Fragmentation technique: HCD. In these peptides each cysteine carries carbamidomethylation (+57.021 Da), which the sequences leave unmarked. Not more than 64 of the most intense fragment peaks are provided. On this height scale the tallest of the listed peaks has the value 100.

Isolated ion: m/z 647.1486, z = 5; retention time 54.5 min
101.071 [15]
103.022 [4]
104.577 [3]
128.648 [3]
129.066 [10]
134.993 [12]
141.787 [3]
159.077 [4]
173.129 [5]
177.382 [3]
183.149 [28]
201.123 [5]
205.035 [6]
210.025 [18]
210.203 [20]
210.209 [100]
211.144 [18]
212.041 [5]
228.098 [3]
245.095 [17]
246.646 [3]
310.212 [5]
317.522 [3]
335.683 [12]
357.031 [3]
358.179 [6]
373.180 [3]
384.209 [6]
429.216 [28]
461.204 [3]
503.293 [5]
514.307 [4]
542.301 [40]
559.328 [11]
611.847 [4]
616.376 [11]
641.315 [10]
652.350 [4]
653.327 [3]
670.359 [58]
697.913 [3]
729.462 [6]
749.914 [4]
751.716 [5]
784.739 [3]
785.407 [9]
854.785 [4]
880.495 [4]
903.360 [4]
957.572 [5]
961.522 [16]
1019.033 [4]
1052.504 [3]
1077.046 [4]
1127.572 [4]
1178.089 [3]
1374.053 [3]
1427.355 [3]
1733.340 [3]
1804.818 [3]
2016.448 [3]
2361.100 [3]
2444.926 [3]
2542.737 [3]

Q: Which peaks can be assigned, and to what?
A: 503.293 (y4); 616.376 (y5); 729.462 (y6); 957.572 (y8); 611.847 (y10++); 961.522 (y16++); 1019.033 (y17++); 751.716 (y19+++); 784.739 (y20+++); 854.785 (y22+++); 245.095 (b2); 358.179 (b3); 429.216 (b4); 542.301 (b5); 670.359 (b6); 880.495 (b8); 652.350 (b6-H2O); 653.327 (b6-NH3); 514.307 (a5); 310.212 (int. PLV); 641.315 (int. PLVTDD); 101.071 (imm Q)

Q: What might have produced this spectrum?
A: PM[Oxidation]IALQPLVTDDPTQVHHHQEVILVQTR, 99%

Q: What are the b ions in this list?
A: b2, b3, b4, b5, b6 and b8.

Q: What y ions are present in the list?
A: y4, y5, y6, y8, y10, y16, y17, y19, y20 and y22.

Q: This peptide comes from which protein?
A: Transcriptional repressor protein YY1 (YY1, P25490), residues 82 to 109.

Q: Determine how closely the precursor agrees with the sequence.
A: Against the calculated m/z of 647.1447, the error is +6.1 ppm.